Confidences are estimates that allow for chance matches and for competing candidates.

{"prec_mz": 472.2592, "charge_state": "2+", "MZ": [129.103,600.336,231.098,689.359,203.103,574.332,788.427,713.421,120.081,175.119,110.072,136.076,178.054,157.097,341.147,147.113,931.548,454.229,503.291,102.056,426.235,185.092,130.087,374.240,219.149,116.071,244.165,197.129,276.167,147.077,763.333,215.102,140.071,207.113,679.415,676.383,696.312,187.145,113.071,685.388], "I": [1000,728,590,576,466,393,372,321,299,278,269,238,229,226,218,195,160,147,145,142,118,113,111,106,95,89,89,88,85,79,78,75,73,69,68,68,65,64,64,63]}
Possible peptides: {"TELPENIK": "99%"}
Monoisotopic mass: 942.5022 Da; Precursor mass error: +1.7 ppm; Matched intensity: 47%; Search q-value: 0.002; Protein match: Dynein heavy chain, putative (Tb11.02.0760, Q386I6); Protein positions: 2029-2036
Assignments:
mz,ion
102.056,Imm-E
129.103,y1-H2O
130.087,y1-NH3
147.113,y1
203.103,a2
231.098,b2
341.147,int. PEN
374.240,y3
454.229,int. LPEN
600.336,y5
713.421,y6

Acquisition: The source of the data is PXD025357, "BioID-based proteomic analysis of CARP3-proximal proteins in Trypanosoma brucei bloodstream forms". The sample derives from Trypanosoma brucei. Conditions of this sample: material: cells; time: bloodstream form. Digestion enzyme: trypsin. Acquisition instrument: Q Exactive. Charge deconvolution was applied to those fragments whose charge was readable.